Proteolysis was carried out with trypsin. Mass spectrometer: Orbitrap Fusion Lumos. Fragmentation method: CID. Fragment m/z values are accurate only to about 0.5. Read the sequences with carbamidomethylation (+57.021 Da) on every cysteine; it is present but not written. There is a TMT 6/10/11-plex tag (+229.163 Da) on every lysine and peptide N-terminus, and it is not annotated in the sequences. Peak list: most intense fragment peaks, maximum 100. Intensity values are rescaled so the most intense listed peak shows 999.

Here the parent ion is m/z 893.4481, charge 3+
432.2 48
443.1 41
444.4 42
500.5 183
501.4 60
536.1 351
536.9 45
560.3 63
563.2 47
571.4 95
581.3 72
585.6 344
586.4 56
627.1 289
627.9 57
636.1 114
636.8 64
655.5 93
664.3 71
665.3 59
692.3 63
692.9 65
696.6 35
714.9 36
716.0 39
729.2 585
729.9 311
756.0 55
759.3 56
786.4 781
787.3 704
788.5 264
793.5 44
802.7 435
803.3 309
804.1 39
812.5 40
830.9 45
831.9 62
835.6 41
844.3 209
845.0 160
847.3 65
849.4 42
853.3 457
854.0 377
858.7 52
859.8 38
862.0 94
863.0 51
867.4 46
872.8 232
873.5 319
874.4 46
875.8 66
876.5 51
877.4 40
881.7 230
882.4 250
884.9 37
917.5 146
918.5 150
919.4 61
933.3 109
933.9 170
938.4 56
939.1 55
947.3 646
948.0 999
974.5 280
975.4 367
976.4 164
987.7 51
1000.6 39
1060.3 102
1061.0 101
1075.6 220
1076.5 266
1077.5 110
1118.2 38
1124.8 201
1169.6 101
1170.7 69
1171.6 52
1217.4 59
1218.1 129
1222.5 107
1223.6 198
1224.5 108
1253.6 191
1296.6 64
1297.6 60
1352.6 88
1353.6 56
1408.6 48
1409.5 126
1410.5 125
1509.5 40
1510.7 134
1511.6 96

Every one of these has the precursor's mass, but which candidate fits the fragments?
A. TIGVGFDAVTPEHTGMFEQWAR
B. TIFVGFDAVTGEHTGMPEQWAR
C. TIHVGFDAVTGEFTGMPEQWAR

TIHVGFDAVTGEFTGMPEQWAR, listed as C.

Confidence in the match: firm
Peaks accounted for:
y6: 786.4
b16^2+: 947.3
b12^2+: 729.2
b14^2+: 853.3
b13^2+: 802.7
b8^2+: 536.1
b9^2+: 585.6
y8: 974.5
b15^2+: 881.7
y9: 1075.6
b7^2+: 500.5
y7: 917.5
b10^2+: 636.1
y10: 1222.5
b18^2+: 1060.3
b9: 1169.6
b11-18^2+: 655.5
b3: 581.3
b9 isotope: 1170.7
y4: 560.3
y12: 1408.6
y3: 432.2
b2: 444.4
y20^2+: 1118.2